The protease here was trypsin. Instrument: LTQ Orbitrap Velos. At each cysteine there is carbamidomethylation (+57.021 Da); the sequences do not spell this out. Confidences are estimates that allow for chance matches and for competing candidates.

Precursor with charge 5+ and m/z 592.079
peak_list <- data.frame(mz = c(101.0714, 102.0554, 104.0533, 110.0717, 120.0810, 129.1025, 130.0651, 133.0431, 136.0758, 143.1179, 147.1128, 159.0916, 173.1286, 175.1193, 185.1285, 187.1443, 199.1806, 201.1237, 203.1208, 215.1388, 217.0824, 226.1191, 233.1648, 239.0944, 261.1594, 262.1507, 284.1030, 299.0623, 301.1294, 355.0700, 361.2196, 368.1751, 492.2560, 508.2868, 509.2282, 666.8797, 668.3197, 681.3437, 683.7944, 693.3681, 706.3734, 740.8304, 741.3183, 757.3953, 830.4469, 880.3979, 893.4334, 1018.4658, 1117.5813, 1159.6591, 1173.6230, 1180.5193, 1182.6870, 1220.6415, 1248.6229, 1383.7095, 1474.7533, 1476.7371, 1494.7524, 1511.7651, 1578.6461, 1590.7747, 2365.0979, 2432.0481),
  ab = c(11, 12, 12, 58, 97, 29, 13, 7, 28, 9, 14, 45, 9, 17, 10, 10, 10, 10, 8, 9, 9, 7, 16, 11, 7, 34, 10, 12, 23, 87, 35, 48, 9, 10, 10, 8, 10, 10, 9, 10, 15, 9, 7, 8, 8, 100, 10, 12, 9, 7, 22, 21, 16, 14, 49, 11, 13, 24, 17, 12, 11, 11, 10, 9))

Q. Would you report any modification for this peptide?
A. None.

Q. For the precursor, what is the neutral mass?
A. (m/z − 1.00728) × 5 = 2955.359 Da.

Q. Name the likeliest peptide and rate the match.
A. MVHPEKPQLGMIDNWYHPDCFVSR
Certainty: high
Other contenders: none

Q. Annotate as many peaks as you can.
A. 101.0714 = Q immonium | 102.0554 = E immonium | 104.0533 = M immonium | 110.0717 = H immonium | 120.0810 = F immonium | 133.0431 = C(cam) immonium | 136.0758 = Y immonium | 159.0916 = W immonium | 175.1193 = y1 | 203.1208 = a2 | 226.1191 = internal PQ | 262.1507 = y2 | 301.1294 = internal NW | 361.2196 = y3 | 368.1751 = b3 | 492.2560 = internal HPEK | 508.2868 = y4 | 509.2282 = y8^2+ | 668.3197 = y5 | 740.8304 = y11^2+ | 880.3979 = y7 | 1117.5813 = b10 | 1180.5193 = y9 | 1248.6229 = b11 | 1476.7371 = b13 | 1578.6461 = y12-NH3 | 1590.7747 = b14 | 2432.0481 = b20-NH3

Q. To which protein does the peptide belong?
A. Poly [ADP-ribose] polymerase 1 (PARP1, P26446), residues 143 to 166.

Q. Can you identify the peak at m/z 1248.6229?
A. The peak at m/z 1248.6229 comes from b11, that is, the first 11 residues (MVHPEKPQLGM), charge 1+.